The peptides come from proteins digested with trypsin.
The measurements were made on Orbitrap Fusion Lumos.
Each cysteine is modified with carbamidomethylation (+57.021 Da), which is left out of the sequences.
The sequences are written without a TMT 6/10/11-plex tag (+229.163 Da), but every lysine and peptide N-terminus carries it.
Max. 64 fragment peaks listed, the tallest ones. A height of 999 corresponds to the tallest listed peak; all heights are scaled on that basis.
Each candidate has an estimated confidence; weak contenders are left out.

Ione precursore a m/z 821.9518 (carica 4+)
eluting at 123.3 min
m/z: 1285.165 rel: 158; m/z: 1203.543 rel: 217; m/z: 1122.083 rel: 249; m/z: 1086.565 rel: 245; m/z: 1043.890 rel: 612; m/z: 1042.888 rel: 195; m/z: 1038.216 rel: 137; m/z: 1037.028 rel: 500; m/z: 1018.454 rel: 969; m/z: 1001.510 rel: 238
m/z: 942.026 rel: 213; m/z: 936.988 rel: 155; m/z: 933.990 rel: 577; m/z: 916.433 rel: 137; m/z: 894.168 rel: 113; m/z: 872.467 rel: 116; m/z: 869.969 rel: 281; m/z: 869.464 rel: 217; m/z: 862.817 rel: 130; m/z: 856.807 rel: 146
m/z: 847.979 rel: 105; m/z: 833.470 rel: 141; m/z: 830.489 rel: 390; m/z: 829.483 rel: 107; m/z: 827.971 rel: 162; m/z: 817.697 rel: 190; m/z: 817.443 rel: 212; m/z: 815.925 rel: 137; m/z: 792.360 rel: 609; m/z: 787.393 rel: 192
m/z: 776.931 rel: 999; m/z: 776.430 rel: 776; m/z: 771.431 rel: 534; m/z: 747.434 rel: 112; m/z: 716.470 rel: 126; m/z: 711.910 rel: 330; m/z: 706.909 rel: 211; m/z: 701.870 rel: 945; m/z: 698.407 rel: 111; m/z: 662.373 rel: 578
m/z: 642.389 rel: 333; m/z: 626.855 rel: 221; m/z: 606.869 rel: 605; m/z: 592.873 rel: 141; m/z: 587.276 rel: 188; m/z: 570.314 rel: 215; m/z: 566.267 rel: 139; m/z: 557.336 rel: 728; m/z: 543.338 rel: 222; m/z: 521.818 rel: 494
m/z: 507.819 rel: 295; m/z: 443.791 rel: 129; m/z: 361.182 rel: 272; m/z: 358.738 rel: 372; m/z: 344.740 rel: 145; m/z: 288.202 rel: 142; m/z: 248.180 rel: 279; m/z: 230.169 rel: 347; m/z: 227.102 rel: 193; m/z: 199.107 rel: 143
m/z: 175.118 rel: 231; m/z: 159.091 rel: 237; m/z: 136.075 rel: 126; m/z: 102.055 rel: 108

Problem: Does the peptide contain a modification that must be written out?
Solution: No, none to report.

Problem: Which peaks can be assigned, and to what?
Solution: 175.118 y_1 | 361.182 y_3 | 587.276 y_5 | 787.393 y_7 | 916.433 y_8 | 701.870 y_10²⁺ | 815.925 y_12²⁺ | 872.467 y_13²⁺ | 936.988 y_14²⁺ | 1001.510 y_15²⁺ | 1037.028 y_16²⁺ | 1086.565 y_17²⁺ | 1122.083 y_18²⁺ | 1285.165 y_21²⁺ | 716.470 b_2 | 358.738 b_2²⁺ | 521.818 b_5²⁺ | 557.336 b_6²⁺ | 606.869 b_7²⁺ | 642.389 b_8²⁺ | 706.909 b_9²⁺ | 771.431 b_10²⁺ | 827.971 b_11²⁺ | 942.026 b_13²⁺ | 747.434 b_14³⁺ | 833.470 b_16³⁺ | 817.443 p-H2O⁴⁺ | 817.697 p-NH3⁴⁺ | 199.107 internal PT | 227.102 internal EP | 102.055 immonium E | 230.169 cleaved tag

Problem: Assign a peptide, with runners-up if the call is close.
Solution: KEPTQAVAEEILDKEESLPEGER [0.99]

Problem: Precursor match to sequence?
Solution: The theoretical m/z is 821.9512, which gives an error of +0.8 ppm.

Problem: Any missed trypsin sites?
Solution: 2 left uncut: after K1 and K14.